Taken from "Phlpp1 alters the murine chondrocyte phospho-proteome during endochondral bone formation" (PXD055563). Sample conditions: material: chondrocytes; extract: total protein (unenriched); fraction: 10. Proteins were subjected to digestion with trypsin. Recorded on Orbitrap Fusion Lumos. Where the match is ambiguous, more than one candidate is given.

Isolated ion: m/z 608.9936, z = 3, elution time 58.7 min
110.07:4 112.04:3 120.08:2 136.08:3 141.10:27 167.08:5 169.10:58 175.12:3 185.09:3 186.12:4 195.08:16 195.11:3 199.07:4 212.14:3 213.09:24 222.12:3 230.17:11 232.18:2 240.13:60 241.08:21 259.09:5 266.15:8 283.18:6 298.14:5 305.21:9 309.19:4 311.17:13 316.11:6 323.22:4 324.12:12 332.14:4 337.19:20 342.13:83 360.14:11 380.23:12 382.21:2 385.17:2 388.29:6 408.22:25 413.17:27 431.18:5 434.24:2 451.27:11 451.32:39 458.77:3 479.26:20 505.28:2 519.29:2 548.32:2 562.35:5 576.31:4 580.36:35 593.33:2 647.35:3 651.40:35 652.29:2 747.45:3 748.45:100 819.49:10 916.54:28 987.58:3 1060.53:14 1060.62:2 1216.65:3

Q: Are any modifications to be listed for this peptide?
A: Yes (acetylation on the N-terminus and a TMTpro tag on K16).

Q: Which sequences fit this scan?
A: (ac)-SETAPAAPAAPAPAEK(tmtpro)
Certainty: 0.99

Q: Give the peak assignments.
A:
141.10 int(AP-CO)
169.10 int(AP)
240.13 int(APA)
241.08 b2-H2O
259.09 b2
266.15 int(PAP)
298.14 int(PAE)
305.21 cleaved tag
311.17 int(APAA)
332.14 a3
337.19 int(PAAP)
342.13 b3-H2O
360.14 b3
408.22 int(PAAPA)
413.17 b4-H2O
431.18 b4
451.32 y1
458.77 y6++
479.26 int(PAAPAA)
505.28 int(PAAPAP)
562.35 y2-H2O
580.36 y2
651.40 y3
652.29 b7-H2O
748.45 y4
819.49 y5
916.54 y6
987.58 y7

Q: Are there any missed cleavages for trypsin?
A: No.

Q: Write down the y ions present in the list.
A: y1, y2, y3, y4, y5, y6 and y7.

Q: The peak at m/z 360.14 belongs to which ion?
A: The peak at m/z 360.14 belongs to b3, i.e. the first 3 residues (SET), charge 1+.